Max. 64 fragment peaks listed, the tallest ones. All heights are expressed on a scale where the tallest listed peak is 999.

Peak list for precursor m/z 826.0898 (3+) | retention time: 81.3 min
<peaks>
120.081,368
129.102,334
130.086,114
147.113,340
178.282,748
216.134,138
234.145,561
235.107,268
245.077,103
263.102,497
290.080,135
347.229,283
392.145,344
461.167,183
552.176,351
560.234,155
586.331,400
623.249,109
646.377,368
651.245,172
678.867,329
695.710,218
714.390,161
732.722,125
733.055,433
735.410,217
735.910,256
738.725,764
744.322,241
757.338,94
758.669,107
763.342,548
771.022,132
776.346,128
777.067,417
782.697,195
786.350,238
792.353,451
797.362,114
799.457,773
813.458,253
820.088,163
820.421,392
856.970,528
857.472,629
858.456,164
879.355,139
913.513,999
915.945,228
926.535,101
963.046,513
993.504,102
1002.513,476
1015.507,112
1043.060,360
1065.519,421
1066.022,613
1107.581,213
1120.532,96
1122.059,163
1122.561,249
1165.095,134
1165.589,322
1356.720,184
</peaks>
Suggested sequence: FDEC(+57.02)VLDKLGWVRPDLGELSK
Confidence: confident, 99%
Chemical formula: C111H174N28O34S | Mass error: +0.3 ppm | Share of listed intensity explained: 72% | Bonds covered: 14 of 20 | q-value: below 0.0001 | Source protein: NADH dehydrogenase [ubiquinone] 1 alpha subcomplex subunit 8 (NDUFA8, P51970) | Species: Homo sapiens | Stretches of unproven order: G10-R13, P14-D15, L16-E18
Ions assigned:
<peaks>
120.081,368 <imm(F)>
129.102,334 <y1-H2O>
130.086,114 <y1-NH3>
147.113,340 <y1>
178.282,748 <n/a>
216.134,138 <y2-H2O>
234.145,561 <y2>
235.107,268 <a2>
245.077,103 <int(DE)>
263.102,497 <b2>
290.080,135 <int(EC(+57.02))>
347.229,283 <y3>
392.145,344 <b3>
461.167,183 <n/a>
552.176,351 <b4>
560.234,155 <n/a>
586.331,400 <n/a>
623.249,109 <a5>
646.377,368 <y6>
651.245,172 <b5>
678.867,329 <y12++>
695.710,218 <y18+++>
714.390,161 <n/a>
732.722,125 <n/a>
733.055,433 <n/a>
735.410,217 <y13++>
735.910,256 <y13++ 13C>
738.725,764 <y19+++>
744.322,241 <n/a>
757.338,94 <n/a>
758.669,107 <n/a>
763.342,548 <n/a>
771.022,132 <n/a>
776.346,128 <n/a>
777.067,417 <y20+++>
782.697,195 <n/a>
786.350,238 <n/a>
792.353,451 <n/a>
797.362,114 <n/a>
799.457,773 <y14++>
813.458,253 <n/a>
820.088,163 <prec-H2O+++>
820.421,392 <prec-NH3+++>
856.970,528 <y15++>
857.472,629 <y15++ 13C>
858.456,164 <y8>
879.355,139 <b7>
913.513,999 <y16++>
915.945,228 <b15++>
926.535,101 <n/a>
963.046,513 <y17++>
993.504,102 <n/a>
1002.513,476 <n/a>
1015.507,112 <n/a>
1043.060,360 <y18++>
1065.519,421 <b18++>
1066.022,613 <b18++ 13C>
1107.581,213 <y19++>
1120.532,96 <b9>
1122.059,163 <b19++>
1122.561,249 <b19++ 13C>
1165.095,134 <y20++>
1165.589,322 <y20++ 13C>
1356.720,184 <y12>
</peaks>

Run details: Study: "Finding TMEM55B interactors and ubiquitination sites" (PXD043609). In terms of species, the sample is from Homo sapiens. Sample details: strain: U2OS; material: cells; genotype: overexpression of TMEM55B-GFP; extract: GFP immunoprecipitation, gel bands. The digestion used trypsin. Spectra were acquired by HCD fragmentation; the instrument was Orbitrap Fusion Lumos.